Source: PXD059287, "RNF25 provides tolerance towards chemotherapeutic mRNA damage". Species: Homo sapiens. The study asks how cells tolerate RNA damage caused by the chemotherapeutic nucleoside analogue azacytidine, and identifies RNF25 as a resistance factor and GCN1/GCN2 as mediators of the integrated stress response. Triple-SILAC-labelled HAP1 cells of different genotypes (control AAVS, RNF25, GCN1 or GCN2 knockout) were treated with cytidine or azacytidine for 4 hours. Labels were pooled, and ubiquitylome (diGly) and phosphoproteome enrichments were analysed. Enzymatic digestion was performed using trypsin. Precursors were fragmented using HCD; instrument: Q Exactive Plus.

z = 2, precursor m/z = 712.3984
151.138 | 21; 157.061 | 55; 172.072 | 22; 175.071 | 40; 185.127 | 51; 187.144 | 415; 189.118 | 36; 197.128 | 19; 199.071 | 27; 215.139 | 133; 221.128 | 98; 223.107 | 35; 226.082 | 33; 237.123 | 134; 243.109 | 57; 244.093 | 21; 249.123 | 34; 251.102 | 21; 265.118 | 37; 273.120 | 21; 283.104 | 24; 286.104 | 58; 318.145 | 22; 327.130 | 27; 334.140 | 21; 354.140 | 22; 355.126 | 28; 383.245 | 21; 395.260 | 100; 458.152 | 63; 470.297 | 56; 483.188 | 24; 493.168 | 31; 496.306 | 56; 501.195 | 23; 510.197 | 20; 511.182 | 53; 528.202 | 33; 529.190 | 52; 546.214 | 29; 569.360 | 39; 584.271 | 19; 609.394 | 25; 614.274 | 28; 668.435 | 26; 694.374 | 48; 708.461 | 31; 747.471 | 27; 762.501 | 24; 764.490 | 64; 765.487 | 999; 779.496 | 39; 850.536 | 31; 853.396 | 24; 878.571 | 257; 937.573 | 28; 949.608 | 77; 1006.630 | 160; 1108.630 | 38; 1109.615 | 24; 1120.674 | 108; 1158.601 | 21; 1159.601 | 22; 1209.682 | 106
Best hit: SSENGALPVVSVVR(+10)
P(correct): 99%
Formula: C54[13C]6H104N14[15N]4O21
Backbone bonds with an ion: 10 of 13
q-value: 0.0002
Protein: Exosome complex component CSL4 (EXOSC1, Q9Y3B2)
Precursor neutral mass: 1422.782 Da
Identified fragments:
mz,ion
765.49,y_7
878.57,y_8
1006.63,y_10
1120.67,y_11
949.61,y_9
458.15,b_5-NH3
286.10,b_3-H2O
243.11,int. NGA
470.30,y_4
157.06,b_2-H2O
529.19,b_6-NH3
185.13,y_1
175.07,b_2
569.36,y_5
226.08,int. EN-H2O
528.20,b_6-H2O
546.21,b_6
747.47,y_7-H2O
668.44,y_6
172.07,int. NG
244.09,int. EN
383.25,y_7++
197.13,int. PV